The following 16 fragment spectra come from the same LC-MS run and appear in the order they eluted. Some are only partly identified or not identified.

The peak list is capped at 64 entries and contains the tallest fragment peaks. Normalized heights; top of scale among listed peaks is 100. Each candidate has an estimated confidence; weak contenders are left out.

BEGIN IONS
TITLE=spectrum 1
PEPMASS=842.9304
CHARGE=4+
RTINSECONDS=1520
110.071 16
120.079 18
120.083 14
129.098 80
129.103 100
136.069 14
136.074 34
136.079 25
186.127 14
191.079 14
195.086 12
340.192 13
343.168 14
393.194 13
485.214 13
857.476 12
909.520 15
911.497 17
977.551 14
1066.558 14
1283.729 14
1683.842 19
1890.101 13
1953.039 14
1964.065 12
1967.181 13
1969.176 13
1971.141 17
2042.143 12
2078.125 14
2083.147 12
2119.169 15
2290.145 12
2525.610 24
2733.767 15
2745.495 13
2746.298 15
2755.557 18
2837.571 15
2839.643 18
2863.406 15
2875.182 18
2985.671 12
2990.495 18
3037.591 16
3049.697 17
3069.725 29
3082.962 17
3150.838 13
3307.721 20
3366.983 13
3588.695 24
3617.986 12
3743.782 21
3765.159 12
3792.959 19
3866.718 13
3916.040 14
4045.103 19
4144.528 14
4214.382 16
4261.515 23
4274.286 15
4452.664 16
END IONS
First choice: unassigned

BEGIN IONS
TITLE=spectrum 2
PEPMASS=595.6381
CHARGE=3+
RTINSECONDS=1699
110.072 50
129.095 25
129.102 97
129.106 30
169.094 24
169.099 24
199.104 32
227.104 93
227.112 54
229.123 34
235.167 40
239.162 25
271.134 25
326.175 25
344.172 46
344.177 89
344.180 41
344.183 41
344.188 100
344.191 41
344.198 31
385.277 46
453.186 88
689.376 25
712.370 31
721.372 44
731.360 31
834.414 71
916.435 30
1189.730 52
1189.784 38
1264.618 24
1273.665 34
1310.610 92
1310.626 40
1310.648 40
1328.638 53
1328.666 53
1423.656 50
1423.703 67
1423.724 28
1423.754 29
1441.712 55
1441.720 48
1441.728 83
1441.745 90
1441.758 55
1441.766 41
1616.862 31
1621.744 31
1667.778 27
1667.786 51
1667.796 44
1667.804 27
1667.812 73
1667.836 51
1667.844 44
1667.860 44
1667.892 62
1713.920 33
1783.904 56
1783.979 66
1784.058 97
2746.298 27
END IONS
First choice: APSIM(ox)KSLMDHTIPEV
Match confidence: 0.65
Also possible: APSIMKSLM(ox)DHTIPEV (confidence 0.25)
Too few site-determining ions to place the modification firmly.
Interpreted peaks for the first candidate: {"344.183": "y3", "1616.862": "y14", "1713.920": "y15", "169.099": "b2", "731.360": "b7", "1328.638": "b12", "1441.720": "b13", "721.372": "b13²⁺", "1667.812": "b15", "834.414": "b15²⁺", "229.123": "y2-H2O", "326.175": "y3-H2O", "1310.626": "b12-H2O", "1423.703": "b13-H2O", "712.370": "b13-H2O²⁺", "110.072": "imm. H"}

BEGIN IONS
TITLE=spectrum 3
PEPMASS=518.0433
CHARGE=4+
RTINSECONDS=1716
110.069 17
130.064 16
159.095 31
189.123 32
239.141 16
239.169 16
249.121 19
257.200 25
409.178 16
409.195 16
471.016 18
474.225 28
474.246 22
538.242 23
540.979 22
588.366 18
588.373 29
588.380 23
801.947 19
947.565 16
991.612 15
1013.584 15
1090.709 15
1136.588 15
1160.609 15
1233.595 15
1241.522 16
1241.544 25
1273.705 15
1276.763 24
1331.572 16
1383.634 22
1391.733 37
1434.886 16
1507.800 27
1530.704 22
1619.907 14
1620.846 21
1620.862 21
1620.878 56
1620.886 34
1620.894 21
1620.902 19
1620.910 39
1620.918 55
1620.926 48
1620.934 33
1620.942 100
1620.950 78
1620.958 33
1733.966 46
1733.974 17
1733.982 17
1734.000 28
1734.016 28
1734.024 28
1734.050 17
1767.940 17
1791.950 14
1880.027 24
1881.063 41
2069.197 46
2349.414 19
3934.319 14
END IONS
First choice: IPLHFRKVVWGTADIM(ox)IG
Match confidence: 0.90
PTMs: oxidation on M16; Mass error: +7.2 ppm; Cleavages seen: 7 of 17
Interpreted peaks: {"189.123": "y2", "991.612": "b8", "1090.709": "b9", "1276.763": "b10", "1434.886": "b12", "1620.902": "b14", "540.979": "b14³⁺", "1733.982": "b15", "1881.063": "b16", "801.947": "b14-H2O²⁺", "110.069": "imm. H"}

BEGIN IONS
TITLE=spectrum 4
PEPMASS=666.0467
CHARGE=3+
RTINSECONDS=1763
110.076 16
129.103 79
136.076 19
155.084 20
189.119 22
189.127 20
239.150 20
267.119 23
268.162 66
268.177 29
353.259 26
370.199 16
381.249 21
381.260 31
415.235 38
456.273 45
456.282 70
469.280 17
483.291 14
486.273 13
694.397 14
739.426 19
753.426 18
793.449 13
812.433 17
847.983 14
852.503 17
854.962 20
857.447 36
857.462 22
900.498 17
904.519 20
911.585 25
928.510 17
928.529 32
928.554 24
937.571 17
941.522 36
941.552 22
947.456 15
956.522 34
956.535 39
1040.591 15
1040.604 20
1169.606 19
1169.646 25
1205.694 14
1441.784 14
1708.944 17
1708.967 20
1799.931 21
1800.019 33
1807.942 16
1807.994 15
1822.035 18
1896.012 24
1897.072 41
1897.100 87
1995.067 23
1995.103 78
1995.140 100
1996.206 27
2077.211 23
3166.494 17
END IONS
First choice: VPSGKIM(ox)QVVDEKLPGLLG
Match confidence: 0.99
PTMs: oxidation on M7; Mass error: +5.4 ppm; Cleavages seen: 9 of 18
Interpreted peaks: {"189.127": "y2", "456.282": "y5", "941.522": "y9", "1040.604": "y10", "1800.019": "y17", "900.498": "y17²⁺", "1897.072": "y18", "469.280": "b5", "857.462": "b8", "956.522": "b9", "847.983": "b16²⁺", "1807.994": "b17", "904.519": "b17²⁺", "928.529": "a9", "381.249": "int LPGL", "483.291": "int PSGKI"}

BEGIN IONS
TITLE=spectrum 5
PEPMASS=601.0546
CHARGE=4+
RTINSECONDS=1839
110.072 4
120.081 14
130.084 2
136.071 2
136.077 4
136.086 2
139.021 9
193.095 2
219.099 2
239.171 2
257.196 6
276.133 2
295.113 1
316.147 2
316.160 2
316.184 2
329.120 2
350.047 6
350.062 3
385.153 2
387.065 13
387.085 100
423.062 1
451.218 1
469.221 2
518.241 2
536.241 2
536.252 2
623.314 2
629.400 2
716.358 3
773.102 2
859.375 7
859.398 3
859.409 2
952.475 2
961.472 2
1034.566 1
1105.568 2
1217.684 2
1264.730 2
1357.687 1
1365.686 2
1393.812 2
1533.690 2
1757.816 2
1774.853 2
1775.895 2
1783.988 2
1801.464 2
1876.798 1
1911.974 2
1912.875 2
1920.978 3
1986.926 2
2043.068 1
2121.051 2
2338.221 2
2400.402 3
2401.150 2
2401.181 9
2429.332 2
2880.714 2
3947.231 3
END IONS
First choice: no peptide assigned

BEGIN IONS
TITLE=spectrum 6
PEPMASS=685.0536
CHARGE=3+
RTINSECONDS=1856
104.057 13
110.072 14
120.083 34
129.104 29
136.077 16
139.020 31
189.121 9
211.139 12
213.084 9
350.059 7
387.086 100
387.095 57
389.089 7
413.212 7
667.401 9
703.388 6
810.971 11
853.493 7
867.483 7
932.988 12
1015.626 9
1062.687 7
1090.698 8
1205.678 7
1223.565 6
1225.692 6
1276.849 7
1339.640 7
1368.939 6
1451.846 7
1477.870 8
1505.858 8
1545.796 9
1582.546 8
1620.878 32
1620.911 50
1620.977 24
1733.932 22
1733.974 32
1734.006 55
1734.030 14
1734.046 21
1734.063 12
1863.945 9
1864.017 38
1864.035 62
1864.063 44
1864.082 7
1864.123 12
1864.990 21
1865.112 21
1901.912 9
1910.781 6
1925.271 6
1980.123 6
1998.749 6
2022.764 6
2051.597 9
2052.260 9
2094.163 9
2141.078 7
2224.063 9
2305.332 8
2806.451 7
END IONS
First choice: IPLHFRKVVWGTADIMIG
Match confidence: 0.90
PTMs: none; Mass error: +2.3 ppm; Cleavages seen: 7 of 17
Interpreted peaks: {"189.121": "y2", "211.139": "b2", "1090.698": "b9", "667.401": "b11²⁺", "1505.858": "b13", "1620.911": "b14", "810.971": "b14²⁺", "1733.974": "b15", "867.483": "b15²⁺", "1864.990": "b16", "932.988": "b16²⁺", "1062.687": "a9", "1477.870": "a13", "110.072": "imm. H", "120.083": "imm. F"}

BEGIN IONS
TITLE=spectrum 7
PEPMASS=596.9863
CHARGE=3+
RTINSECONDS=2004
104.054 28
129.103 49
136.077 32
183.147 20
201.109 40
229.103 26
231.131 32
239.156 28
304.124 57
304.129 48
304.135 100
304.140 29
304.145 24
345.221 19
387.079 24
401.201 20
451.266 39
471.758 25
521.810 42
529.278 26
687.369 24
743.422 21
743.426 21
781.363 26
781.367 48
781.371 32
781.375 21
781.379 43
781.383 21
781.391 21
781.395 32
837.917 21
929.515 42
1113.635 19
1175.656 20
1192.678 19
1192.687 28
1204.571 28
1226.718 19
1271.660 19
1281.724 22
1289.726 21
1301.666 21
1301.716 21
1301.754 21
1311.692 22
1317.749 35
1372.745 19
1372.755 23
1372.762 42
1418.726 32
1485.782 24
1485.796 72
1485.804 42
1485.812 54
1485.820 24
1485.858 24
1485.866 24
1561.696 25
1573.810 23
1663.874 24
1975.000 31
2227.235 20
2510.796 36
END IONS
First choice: KMRMATPLLMQALPMG
Match confidence: 0.90
PTMs: none; Mass error: +4.9 ppm; Cleavages seen: 5 of 15
Interpreted peaks: {"304.135": "y3", "929.515": "b8", "521.810": "b9²⁺", "1301.666": "b11", "1372.745": "b12", "1485.812": "b13", "743.422": "b13²⁺", "529.278": "b4-H2O", "104.054": "imm. M"}

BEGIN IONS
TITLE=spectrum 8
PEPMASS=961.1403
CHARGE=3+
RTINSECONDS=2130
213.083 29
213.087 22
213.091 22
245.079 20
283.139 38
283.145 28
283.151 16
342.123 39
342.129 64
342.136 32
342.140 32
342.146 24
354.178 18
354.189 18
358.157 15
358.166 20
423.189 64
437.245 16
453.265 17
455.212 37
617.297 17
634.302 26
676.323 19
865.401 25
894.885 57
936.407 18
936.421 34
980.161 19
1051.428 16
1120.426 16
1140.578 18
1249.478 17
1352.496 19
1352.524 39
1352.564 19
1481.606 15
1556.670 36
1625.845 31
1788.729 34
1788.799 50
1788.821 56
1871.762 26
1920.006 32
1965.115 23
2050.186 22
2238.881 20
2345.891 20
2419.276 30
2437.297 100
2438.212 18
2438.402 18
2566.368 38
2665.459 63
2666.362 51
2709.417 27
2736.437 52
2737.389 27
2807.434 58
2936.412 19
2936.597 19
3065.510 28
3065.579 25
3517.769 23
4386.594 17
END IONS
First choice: no peptide assigned

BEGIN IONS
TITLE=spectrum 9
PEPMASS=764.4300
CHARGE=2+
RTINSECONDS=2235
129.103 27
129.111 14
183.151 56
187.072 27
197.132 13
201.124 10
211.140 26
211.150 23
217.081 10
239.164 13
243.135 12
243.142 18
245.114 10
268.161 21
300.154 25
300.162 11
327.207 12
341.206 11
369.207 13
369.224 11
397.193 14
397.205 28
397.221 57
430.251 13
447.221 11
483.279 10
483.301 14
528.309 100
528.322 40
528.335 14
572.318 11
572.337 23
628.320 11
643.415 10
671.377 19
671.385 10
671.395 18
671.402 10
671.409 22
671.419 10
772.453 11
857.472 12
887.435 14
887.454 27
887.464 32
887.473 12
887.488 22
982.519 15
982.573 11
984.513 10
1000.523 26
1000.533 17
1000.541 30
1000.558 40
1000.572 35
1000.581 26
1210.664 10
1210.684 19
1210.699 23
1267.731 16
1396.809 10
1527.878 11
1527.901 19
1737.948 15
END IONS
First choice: MKGIAAVTDIPLGEI
Match confidence: 0.99
PTMs: none; Mass error: +5.0 ppm; Cleavages seen: 9 of 14
Interpreted peaks: {"528.309": "y5", "857.472": "y8", "1396.809": "y14", "430.251": "b4", "572.318": "b6", "671.395": "b7", "772.453": "b8", "887.464": "b9", "1000.558": "b10", "1210.684": "b12", "1267.731": "b13", "243.135": "y2-H2O", "300.154": "y3-H2O", "483.279": "b5-H2O", "327.207": "b7-H2O²⁺", "982.519": "b10-H2O", "397.205": "int PLGE"}

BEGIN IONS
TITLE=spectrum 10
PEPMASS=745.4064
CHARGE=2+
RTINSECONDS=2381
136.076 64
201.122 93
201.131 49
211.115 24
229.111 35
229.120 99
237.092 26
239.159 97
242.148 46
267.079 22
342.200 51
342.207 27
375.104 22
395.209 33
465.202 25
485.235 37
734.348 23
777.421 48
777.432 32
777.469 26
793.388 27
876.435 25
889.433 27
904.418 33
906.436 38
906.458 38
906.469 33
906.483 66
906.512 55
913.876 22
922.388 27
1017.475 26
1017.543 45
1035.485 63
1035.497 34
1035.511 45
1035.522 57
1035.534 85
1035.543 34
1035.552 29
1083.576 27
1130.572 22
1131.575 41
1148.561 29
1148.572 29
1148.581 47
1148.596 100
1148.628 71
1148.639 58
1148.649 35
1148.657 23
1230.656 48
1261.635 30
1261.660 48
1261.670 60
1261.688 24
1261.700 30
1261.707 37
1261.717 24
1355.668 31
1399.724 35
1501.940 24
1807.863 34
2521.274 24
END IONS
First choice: EVILEEVRDFQL
Match confidence: 0.99
PTMs: none; Mass error: +10.6 ppm; Cleavages seen: 7 of 11
Interpreted peaks: {"777.421": "y6", "906.469": "y7", "1035.511": "y8", "1148.596": "y9", "1261.670": "y10", "229.120": "b2", "342.200": "b3", "1083.576": "b9", "1230.656": "b10", "242.148": "y2-H2O", "889.433": "y7-NH3", "1017.475": "y8-H2O", "1130.572": "y9-H2O", "1131.575": "y9-NH3", "211.115": "b2-H2O", "201.122": "a2"}

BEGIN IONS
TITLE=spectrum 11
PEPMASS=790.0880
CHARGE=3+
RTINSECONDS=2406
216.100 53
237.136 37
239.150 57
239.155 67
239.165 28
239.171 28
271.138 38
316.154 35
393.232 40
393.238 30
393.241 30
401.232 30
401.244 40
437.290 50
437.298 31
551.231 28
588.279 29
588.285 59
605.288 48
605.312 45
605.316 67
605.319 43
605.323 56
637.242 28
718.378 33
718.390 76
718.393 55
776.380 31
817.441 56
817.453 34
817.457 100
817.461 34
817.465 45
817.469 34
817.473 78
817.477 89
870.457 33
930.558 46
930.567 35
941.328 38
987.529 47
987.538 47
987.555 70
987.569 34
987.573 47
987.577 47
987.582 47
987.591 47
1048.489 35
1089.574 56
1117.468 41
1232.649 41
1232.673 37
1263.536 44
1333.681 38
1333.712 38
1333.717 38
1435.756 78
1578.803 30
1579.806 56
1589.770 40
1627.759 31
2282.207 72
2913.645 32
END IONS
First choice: no peptide assigned

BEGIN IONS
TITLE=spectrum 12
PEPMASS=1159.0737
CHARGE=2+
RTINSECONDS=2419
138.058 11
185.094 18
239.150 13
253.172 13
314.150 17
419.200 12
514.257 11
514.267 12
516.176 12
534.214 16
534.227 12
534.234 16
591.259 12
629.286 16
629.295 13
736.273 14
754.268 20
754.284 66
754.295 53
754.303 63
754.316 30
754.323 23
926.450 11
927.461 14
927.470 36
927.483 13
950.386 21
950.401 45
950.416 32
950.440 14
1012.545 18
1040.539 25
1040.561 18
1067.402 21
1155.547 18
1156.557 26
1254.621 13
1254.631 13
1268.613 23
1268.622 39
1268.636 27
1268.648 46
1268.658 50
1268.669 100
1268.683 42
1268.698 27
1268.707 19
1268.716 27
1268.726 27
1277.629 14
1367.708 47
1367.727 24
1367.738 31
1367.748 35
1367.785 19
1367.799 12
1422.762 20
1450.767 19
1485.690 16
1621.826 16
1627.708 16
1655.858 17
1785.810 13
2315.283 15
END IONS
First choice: IREDDNIAIIDVPVPSFSDSD
Match confidence: 0.90
PTMs: none; Mass error: +8.9 ppm; Cleavages seen: 7 of 20
Interpreted peaks: {"754.284": "y7", "950.416": "y9", "1277.629": "y12", "514.257": "b4", "629.286": "b5", "927.461": "b8", "1040.539": "b9", "1268.648": "b11", "1367.708": "b12", "736.273": "y7-H2O", "1785.810": "y17-H2O", "253.172": "b2-NH3", "1012.545": "a9"}

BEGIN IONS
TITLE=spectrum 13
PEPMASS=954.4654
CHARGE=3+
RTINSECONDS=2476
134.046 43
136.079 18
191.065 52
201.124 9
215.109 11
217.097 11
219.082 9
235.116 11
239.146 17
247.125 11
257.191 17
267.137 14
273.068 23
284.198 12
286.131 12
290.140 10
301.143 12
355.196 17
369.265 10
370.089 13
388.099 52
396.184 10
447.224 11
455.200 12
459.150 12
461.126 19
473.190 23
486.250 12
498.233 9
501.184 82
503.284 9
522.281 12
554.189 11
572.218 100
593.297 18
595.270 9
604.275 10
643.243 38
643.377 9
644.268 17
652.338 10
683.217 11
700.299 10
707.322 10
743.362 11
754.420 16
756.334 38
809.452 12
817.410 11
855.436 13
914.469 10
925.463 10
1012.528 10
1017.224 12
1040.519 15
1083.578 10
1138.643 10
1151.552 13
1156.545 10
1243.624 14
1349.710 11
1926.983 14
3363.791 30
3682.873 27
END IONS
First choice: no peptide assigned

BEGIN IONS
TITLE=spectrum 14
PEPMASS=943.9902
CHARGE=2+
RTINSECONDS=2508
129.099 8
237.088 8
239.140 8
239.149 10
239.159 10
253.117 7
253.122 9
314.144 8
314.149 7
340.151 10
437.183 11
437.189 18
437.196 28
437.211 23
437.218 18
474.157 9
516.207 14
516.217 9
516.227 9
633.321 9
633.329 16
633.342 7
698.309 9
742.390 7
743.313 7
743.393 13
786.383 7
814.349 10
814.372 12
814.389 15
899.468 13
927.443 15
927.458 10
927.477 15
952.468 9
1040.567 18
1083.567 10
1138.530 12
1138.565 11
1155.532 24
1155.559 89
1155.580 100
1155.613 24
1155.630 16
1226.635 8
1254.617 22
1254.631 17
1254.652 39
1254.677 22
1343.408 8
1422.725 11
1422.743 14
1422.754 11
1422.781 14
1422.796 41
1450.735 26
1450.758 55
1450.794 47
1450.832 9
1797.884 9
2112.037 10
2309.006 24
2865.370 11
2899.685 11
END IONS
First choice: REDDNIAIIDVPVPSFS
Match confidence: 0.99
PTMs: none; Mass error: +12.5 ppm; Cleavages seen: 10 of 16
Interpreted peaks: {"253.117": "y2", "340.151": "y3", "437.196": "y4", "633.321": "y6", "516.207": "b4", "743.313": "b6", "814.372": "b7", "927.458": "b8", "1040.567": "b9", "1155.559": "b10", "1254.631": "b11", "1450.758": "b13", "1138.530": "b10-NH3", "786.383": "a7", "899.468": "a8", "1226.635": "a11", "1422.754": "a13"}

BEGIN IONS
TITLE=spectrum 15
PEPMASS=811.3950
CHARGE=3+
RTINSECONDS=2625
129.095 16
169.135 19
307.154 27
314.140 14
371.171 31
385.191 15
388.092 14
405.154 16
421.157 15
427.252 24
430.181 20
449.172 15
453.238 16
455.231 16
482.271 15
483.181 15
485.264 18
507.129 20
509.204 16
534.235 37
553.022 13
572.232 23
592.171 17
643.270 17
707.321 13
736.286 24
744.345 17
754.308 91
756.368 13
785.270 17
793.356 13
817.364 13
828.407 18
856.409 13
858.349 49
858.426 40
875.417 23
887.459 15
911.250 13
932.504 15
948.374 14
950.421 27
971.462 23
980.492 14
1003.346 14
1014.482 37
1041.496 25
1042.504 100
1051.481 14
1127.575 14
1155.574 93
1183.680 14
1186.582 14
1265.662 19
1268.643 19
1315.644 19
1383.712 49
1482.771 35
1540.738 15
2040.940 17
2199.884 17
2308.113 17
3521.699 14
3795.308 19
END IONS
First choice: DIREDDNIAIIDVPVPSFSDSD
Match confidence: 0.90
PTMs: none; Mass error: +9.9 ppm; Cleavages seen: 9 of 21
Interpreted peaks: {"754.308": "y7", "950.421": "y9", "744.345": "b6", "858.349": "b7", "971.462": "b8", "1042.504": "b9", "1155.574": "b10", "1268.643": "b11", "1383.712": "b12", "1482.771": "b13", "736.286": "y7-H2O", "421.157": "b7-NH3²⁺", "534.235": "int PSFSD"}

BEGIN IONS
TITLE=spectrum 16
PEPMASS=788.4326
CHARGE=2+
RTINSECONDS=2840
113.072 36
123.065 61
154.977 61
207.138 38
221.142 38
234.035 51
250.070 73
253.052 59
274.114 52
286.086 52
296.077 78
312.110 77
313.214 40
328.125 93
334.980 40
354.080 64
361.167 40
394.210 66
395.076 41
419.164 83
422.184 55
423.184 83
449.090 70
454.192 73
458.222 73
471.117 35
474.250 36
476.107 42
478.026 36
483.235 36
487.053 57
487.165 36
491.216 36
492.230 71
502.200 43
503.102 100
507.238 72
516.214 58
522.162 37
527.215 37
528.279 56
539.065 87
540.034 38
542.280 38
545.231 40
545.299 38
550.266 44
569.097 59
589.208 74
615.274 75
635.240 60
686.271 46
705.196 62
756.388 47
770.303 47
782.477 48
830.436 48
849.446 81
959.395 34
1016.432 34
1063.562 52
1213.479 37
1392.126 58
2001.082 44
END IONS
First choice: no peptide assigned

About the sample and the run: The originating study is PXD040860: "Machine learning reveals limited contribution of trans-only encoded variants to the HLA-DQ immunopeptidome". The origin of the sample is Homo sapiens. Sample details: run type: fraction series; strain: IHW09063; material: HLA-homozygous B lymphoblastoid cells; medium: RPMI with 15% fetal bovine serum and sodium pyruvate; extract: HLA-DQ-bound peptides (SPVL3 antibody affinity eluate); fraction: RP-HPLC fraction 25. The peptides were measured without protease digestion. Instrument for these spectra: TripleTOF 5600.